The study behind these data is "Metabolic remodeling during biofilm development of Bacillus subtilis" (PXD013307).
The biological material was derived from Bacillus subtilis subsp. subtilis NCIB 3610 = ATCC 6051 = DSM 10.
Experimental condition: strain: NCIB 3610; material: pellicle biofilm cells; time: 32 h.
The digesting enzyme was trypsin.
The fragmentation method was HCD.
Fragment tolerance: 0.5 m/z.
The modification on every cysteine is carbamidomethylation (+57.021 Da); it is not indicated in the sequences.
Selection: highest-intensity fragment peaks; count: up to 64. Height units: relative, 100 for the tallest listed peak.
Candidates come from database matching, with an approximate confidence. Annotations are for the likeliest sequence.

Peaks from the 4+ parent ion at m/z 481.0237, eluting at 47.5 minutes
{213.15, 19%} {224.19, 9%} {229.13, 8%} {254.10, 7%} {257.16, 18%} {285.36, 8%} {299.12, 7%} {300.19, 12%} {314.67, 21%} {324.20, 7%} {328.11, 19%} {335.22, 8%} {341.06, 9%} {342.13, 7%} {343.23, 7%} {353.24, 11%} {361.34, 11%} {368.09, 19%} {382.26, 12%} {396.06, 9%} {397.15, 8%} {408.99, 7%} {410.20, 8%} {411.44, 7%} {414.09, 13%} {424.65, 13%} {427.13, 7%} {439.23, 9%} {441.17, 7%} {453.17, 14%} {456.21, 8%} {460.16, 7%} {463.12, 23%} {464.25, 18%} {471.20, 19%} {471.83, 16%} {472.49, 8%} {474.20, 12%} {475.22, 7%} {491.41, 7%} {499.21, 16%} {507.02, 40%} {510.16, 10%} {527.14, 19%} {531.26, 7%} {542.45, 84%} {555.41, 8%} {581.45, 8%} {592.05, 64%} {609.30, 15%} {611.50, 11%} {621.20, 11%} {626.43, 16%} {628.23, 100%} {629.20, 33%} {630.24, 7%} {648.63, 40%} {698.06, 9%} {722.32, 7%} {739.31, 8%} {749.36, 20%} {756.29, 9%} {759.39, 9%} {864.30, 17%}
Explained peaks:
299.12 b3
335.22 y2
396.06 b4-H2O
414.09 b4
507.02 y9^2
510.16 b5-NH3
527.14 b5
531.26 y4
542.45 y10^2
592.05 y11^2
609.30 b6-NH3
626.43 b6
628.23 y5
629.20 y5 13C
648.63 y12^2
698.06 y13^2
722.32 b7-NH3
739.31 b7 or y6-NH3
756.29 y6
First choice: ANLDLVLVAANAKPPVCR
How sure: almost certain
Modifications: only the fixed ones
Calculated mass: 1920.0615 Da
Precursor mass error: +2.2 ppm
Share of listed intensity explained: 49%
Cleavages seen: 11 of 17
From protein: Translation initiation factor IF-3 (infC, P55872)
Measured neutral mass: 1920.066 Da
Stretches of unproven order: A1-L3, A10-A12, P15-V16, C17-R18